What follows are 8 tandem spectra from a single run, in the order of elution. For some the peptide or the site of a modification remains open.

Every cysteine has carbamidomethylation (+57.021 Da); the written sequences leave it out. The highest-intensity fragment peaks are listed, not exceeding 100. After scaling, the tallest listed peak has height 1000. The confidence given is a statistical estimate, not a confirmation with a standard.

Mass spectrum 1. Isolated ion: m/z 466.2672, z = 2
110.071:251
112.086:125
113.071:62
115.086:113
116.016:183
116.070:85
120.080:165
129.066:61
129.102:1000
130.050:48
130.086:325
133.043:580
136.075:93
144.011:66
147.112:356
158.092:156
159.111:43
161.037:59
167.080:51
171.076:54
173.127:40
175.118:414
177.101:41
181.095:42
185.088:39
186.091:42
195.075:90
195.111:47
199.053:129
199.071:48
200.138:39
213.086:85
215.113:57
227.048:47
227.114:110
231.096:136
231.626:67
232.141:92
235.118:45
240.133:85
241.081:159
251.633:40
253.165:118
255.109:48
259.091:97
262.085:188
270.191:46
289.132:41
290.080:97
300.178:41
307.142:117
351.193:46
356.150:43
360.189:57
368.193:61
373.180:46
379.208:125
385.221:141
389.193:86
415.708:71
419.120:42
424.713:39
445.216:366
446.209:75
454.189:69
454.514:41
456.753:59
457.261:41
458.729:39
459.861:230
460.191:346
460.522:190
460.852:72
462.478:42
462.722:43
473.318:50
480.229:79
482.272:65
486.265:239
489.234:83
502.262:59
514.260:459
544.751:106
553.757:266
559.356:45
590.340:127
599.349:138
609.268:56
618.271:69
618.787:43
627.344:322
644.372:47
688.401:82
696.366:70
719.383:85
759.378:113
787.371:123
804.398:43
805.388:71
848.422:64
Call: SREITLGR (good)
Matched intensity: 13%
Residues whose order the peaks leave open: S1-R2, T5-L6
Fragment annotation: 112.086 [imm(R-17)], 158.092 [y(1)-17], 175.118 [y(1)], 215.113 [y(2)-17], 227.114 [b(2)-17], 232.141 [y(2)], 356.150 [b(3)-17], 373.180 [b(3)], 379.208 [b(7)(2+)], 457.261 [precursor-18(2+)], 486.265 [b(4)], 559.356 [y(5)], 688.401 [y(6)]

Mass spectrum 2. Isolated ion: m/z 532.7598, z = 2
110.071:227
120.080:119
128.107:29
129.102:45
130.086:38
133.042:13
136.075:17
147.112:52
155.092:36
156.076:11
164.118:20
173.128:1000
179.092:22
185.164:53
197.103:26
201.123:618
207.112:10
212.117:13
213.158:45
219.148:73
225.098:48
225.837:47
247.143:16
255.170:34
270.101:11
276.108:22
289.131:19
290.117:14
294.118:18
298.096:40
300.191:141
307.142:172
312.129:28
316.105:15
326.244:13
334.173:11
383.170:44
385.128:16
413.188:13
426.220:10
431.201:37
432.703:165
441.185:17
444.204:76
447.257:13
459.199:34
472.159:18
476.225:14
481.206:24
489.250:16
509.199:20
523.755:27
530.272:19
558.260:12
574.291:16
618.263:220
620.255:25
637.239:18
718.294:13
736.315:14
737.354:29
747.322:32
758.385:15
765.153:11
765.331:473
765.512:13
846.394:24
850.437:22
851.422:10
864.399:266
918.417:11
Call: SLVFSSHCK (firm)
Matched intensity: 87%
Residues whose order the peaks leave open: none
Fragment annotation: 110.071 [imm(H)], 120.080 [imm(F)], 129.102 [y(1)-18], 130.086 [y(1)-17], 133.042 [imm(C(cam))], 147.112 [y(1)], 173.128 [a(2)], 185.164 [int. LV-28], 197.103 [int. SH-28], 201.123 [b(2)], 213.158 [int. LV], 219.148 [int. VF-28], 225.098 [int. SH], 247.143 [int. VF], 270.101 [int. HC-28], 289.131 [y(2)-18], 290.117 [y(2)-17], 294.118 [int. SSH-18], 298.096 [int. HC], 300.191 [b(3)], 307.142 [y(2)], 312.129 [int. SSH], 334.173 [int. VFS], 383.170 [y(6)(2+)], 385.128 [int. SHC], 432.703 [y(7)(2+)], 444.204 [y(3)], 447.257 [b(4)], 459.199 [int. FSSH], 472.159 [int. SSHC], 489.250 [y(8)(2+)], 523.755 [precursor-18(2+)], 618.263 [y(5)], 747.322 [y(6)-18], 758.385 [b(7)], 765.331 [y(6)], 846.394 [y(7)-18], 864.399 [y(7)], 918.417 [b(8)]

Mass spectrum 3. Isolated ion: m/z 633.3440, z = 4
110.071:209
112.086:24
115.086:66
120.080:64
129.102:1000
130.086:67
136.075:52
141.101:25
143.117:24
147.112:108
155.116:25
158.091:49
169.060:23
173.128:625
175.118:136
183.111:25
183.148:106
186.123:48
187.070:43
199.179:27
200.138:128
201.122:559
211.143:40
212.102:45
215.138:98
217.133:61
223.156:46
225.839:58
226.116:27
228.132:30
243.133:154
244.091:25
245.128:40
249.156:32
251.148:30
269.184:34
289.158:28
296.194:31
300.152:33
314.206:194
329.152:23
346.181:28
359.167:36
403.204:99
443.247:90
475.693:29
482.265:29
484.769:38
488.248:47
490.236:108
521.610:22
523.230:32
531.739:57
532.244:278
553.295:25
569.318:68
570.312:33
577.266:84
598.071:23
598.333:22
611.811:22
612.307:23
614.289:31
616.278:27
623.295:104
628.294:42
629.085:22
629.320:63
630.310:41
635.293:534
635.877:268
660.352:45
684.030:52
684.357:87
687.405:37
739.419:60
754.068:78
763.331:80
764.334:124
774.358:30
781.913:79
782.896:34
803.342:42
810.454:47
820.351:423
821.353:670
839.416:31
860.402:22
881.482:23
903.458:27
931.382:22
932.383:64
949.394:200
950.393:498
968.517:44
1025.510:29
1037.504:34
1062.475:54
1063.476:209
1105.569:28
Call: AAKPLPFKDPNFVHSGHGGAVAGKK (good)
Matched intensity: 21%
Residues whose order the peaks leave open: A1-K3, P4-L5, P6-F7, P10-V13, G16-H17, G18-K24
Fragment annotation: 110.071 [imm(H)], 115.086 [a(2)], 120.080 [imm(F)], 129.102 [y(1)-18], 130.086 [y(1)-17], 147.112 [y(1)], 484.769 [y(11)(2+)], 521.610 [y(16)(3+)], 553.295 [y(12)(2+)], 629.085 [precursor-17(4+)], 684.030 [y(20)(3+)], 687.405 [y(8)], 754.068 [y(22)(3+)], 781.913 [b(14)(2+)], 839.416 [y(17)(2+)], 881.482 [y(10)], 903.458 [y(18)(2+)], 968.517 [y(11)], 1025.510 [y(20)(2+)], 1105.569 [y(12)]

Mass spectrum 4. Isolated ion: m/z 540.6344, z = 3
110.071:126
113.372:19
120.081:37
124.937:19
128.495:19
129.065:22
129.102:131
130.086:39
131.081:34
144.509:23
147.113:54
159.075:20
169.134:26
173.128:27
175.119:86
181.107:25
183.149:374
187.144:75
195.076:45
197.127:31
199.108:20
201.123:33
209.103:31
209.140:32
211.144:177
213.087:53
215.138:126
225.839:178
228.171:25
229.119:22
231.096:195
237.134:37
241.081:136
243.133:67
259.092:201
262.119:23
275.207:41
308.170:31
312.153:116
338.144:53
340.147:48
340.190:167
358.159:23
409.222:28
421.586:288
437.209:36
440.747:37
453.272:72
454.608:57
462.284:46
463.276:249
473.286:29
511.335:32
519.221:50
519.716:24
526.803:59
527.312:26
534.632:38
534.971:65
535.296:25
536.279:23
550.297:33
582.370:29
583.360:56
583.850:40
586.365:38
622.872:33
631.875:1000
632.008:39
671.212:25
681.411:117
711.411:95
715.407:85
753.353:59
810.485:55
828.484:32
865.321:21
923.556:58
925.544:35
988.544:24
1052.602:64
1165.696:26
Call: EEVPLELVEAHVKK (firm)
Matched intensity: 68%
Residues whose order the peaks leave open: H11-V12
Fragment annotation: 110.071 [imm(H)], 129.102 [y(1)-18], 130.086 [y(1)-17], 147.113 [y(1)], 169.134 [int. VP-28], 181.107 [int. AH-28], 183.149 [int. PL-28], 197.127 [int. VP], 201.123 [int. EV-28], 209.103 [int. AH], 209.140 [int. HV-28], 211.144 [int. PL], 215.138 [int. LE-28], 228.171 [int. VK], 229.119 [int. EV], 231.096 [a(2)], 237.134 [int. HV], 241.081 [b(2)-18], 243.133 [int. LE], 259.092 [b(2)], 275.207 [y(2)], 308.170 [int. AHV], 338.144 [int. EAH], 340.147 [b(3)-18], 358.159 [b(3)], 421.586 [y(11)(3+)], 437.209 [b(4)-18], 453.272 [int. PLEL], 454.608 [y(12)(3+)], 462.284 [y(8)(2+)], 511.335 [y(4)], 526.803 [y(9)(2+)], 534.632 [precursor-18(3+)], 534.971 [precursor-18(3+) M+1], 582.370 [y(5)], 622.872 [y(11)-18(2+)], 631.875 [y(11)(2+)], 681.411 [y(12)(2+)], 711.411 [y(6)], 810.485 [y(7)], 923.556 [y(8)], 1052.602 [y(9)], 1165.696 [y(10)]

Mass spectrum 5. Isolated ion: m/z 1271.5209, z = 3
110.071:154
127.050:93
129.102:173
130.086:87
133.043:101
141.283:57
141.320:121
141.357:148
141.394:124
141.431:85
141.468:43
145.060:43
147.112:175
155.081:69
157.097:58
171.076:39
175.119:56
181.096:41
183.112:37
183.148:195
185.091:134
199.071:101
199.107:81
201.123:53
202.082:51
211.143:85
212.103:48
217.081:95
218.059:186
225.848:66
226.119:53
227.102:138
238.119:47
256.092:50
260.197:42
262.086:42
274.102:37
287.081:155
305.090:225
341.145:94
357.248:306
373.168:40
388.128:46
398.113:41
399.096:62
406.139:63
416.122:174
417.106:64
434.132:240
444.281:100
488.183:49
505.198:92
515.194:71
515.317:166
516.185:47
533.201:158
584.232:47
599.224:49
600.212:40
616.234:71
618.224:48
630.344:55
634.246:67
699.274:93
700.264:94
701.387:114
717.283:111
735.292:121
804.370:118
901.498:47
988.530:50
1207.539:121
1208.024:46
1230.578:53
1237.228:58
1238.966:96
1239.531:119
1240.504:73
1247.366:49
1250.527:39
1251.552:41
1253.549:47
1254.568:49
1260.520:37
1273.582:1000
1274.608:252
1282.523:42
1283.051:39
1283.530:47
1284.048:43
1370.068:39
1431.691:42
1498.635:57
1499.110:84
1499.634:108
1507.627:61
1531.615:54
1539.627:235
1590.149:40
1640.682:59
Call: CGSEVTTPENSSSPGMMDM[+15.9949]HDDNSNQSSIADASPIK (speculative); or CGSEVTTPENSSSPGMM[+15.9949]DMHDDNSNQSSIADASPIK (speculative); or CGSEVTTPENSSSPGM[+15.9949]MDMHDDNSNQSSIADASPIK (speculative); or CGSEVTTPENSSSP[+15.9949]GMMDMHDDNSNQSSIADASPIK (speculative)
Fragment annotation (top candidate): 110.071 [imm(H)], 129.102 [y(1)-18], 130.086 [y(1)-17], 133.043 [a(1)], 147.112 [y(1)], 218.059 [b(2)], 256.092 [int. GSE-18], 260.197 [y(2)], 274.102 [int. GSE], 287.081 [b(3)-18], 305.090 [b(3)], 341.145 [int. PEN], 357.248 [y(3)], 373.168 [int. GSEV], 406.139 [a(4)], 416.122 [b(4)-18], 434.132 [b(4)], 444.281 [y(4)], 515.194 [b(5)-18], 515.317 [y(5)], 533.201 [b(5)], 616.234 [b(6)-18], 630.344 [y(6)], 634.246 [b(6)], 701.387 [y(7)], 717.283 [b(7)-18], 735.292 [b(7)], 901.498 [y(9)], 988.530 [y(10)], 1250.527 [y(24)-64(2+)], 1282.523 [y(24)(2+)], 1431.691 [y(14)], 1507.627 [y(29)-64(2+)], 1539.627 [y(29)(2+)], 1590.149 [y(30)(2+)], 1640.682 [y(31)(2+)]

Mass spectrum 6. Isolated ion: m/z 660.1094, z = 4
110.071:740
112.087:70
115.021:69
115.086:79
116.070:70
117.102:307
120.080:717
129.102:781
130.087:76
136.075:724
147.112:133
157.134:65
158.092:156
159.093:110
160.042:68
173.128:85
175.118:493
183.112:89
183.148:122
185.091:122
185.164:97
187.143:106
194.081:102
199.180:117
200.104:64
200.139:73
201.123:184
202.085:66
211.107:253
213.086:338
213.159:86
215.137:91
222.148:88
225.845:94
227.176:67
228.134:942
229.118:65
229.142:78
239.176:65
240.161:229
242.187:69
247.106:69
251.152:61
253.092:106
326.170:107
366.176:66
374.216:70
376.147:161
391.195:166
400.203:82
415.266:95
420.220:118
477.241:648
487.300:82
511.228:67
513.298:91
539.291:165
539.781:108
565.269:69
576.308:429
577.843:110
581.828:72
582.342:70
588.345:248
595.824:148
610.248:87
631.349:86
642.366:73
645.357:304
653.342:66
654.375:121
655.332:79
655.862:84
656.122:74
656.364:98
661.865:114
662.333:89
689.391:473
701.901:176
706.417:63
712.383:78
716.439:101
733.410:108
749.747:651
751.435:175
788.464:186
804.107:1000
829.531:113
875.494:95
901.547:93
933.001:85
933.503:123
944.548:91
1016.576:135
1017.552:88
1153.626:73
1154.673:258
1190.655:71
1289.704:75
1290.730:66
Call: VQYPDYYAIIKEPIDLKTIAQR (firm)
Matched intensity: 36%
Residues whose order the peaks leave open: V1-Q2, P4-I10, P13-I14, A20-Q21
Fragment annotation: 112.087 [imm(R-17)], 136.075 [imm(Y)], 158.092 [y(1)-17], 175.118 [y(1)], 200.139 [a(2)], 211.107 [b(2)-17], 228.134 [b(2)], 326.170 [int. PID], 374.216 [y(3)], 376.147 [int. YPD], 391.195 [b(3)], 415.266 [y(7)(2+)], 487.300 [y(4)], 577.843 [y(10)(2+)], 588.345 [y(5)], 610.248 [int. PDYYA], 642.366 [y(11)(2+)], 655.862 [precursor-17(4+)], 706.417 [y(12)(2+)], 716.439 [y(6)], 749.747 [y(19)(3+)], 804.107 [y(20)(3+)], 829.531 [y(7)], 944.548 [y(8)], 1154.673 [y(10)]

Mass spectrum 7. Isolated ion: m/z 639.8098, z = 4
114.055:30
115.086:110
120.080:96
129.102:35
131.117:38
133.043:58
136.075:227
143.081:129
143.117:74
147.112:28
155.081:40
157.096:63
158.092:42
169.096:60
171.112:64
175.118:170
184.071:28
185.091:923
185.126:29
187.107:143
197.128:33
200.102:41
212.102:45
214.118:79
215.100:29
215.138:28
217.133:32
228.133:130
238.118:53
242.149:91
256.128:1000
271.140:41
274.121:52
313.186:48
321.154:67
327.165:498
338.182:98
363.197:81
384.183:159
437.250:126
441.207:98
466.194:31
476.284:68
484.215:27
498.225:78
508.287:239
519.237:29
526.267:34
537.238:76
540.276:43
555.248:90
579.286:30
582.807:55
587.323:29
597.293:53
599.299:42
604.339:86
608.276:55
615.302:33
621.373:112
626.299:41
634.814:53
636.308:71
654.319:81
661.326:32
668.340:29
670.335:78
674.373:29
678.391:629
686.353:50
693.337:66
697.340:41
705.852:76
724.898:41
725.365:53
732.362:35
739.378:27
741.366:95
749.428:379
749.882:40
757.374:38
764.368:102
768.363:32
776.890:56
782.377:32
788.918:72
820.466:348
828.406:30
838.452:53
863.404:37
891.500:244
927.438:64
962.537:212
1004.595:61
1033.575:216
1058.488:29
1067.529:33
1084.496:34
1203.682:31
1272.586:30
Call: DVENELSDKIEILMYCQLTSR (good)
Matched intensity: 13%
Residues whose order the peaks leave open: D1-V2, E3-E11, T19-S20
Fragment annotation: 133.043 [imm(C(cam))], 136.075 [imm(Y)], 158.092 [y(1)-17], 175.118 [y(1)], 187.107 [a(2)], 215.100 [b(2)], 363.197 [y(3)], 476.284 [y(4)], 587.323 [y(5)-17], 604.339 [y(5)], 693.337 [b(12)(2+)], 741.366 [b(13)-17(2+)], 749.882 [b(13)(2+)], 764.368 [y(6)], 927.438 [y(7)], 1058.488 [y(8)], 1272.586 [b(11)]

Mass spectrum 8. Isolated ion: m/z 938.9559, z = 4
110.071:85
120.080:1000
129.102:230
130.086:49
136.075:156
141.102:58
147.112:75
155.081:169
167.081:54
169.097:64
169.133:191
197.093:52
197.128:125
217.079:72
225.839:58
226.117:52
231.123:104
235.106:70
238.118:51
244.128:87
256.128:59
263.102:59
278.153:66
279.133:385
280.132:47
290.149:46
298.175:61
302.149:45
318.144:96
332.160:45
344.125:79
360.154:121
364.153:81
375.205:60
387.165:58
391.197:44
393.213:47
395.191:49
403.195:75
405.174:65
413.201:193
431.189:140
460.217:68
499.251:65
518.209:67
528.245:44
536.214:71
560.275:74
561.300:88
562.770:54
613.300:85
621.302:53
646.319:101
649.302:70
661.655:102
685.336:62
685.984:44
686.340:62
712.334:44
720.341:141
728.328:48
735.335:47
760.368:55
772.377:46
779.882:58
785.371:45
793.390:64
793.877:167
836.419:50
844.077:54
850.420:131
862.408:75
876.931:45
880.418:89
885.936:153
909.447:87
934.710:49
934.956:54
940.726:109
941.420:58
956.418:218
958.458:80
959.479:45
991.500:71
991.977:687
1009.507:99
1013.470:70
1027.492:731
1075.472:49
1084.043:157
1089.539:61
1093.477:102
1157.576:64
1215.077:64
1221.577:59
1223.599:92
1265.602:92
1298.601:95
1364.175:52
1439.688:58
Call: KDPSAFFSFPVTDFIAPGYSMIIKHPMDFSTMK (firm)
Matched intensity: 71%
Residues whose order the peaks leave open: K1-D2, P3-A5, P17-I23, P26-M27, F29-T31
Fragment annotation: 110.071 [imm(H)], 120.080 [imm(F)], 129.102 [y(1)-18], 130.086 [y(1)-17], 136.075 [imm(Y)], 141.102 [int. AP-28], 147.112 [y(1)], 155.081 [int. PG], 169.097 [int. AP], 169.133 [int. PV-28], 197.128 [int. PV], 226.117 [b(2)-18], 235.106 [int. FS], 238.118 [int. PSA-18], 244.128 [b(2)], 256.128 [int. PSA], 263.102 [int. DF], 278.153 [y(2)], 298.175 [int. PVT], 318.144 [int. PGY], 332.160 [int. SFP], 344.125 [int. PMD], 403.195 [int. PSAF], 405.174 [int. PGYS], 413.201 [int. PVTD], 499.251 [b(5)], 536.214 [int. PGYSM], 562.770 [b(10)(2+)], 613.300 [y(5)], 646.319 [b(6)], 649.302 [int. PGYSMI], 661.655 [y(17)(3+)], 685.336 [y(18)(3+)], 720.341 [b(13)(2+)], 728.328 [y(6)], 785.371 [b(14)-17(2+)], 793.390 [b(7)], 793.877 [b(14)(2+)], 844.077 [y(22)(3+)], 850.420 [b(15)(2+)], 862.408 [b(8)-18], 876.931 [b(16)-18(2+)], 880.418 [b(8)], 885.936 [b(16)(2+)], 909.447 [y(24)(3+)], 934.710 [precursor-17(4+)], 934.956 [precursor-17(4+) M+1], 956.418 [y(8)], 991.977 [y(17)(2+)], 1027.492 [b(9)], 1075.472 [y(9)-18], 1084.043 [y(19)(2+)], 1093.477 [y(9)], 1157.576 [y(20)(2+)], 1215.077 [y(21)(2+)], 1221.577 [y(10)], 1223.599 [b(11)], 1265.602 [y(22)(2+)], 1439.688 [b(13)]

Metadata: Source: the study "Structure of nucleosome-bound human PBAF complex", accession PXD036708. The sample analysed here came from Homo sapiens. Conditions of this sample: strain: Expi293F; material: purified recombinant PBAF complex bound to acetylated nucleosome; treatment: DSS cross-linking with ADP-BeF3. Digestion was done with trypsin. Mass spectrometer Q Exactive, fragmentation HCD.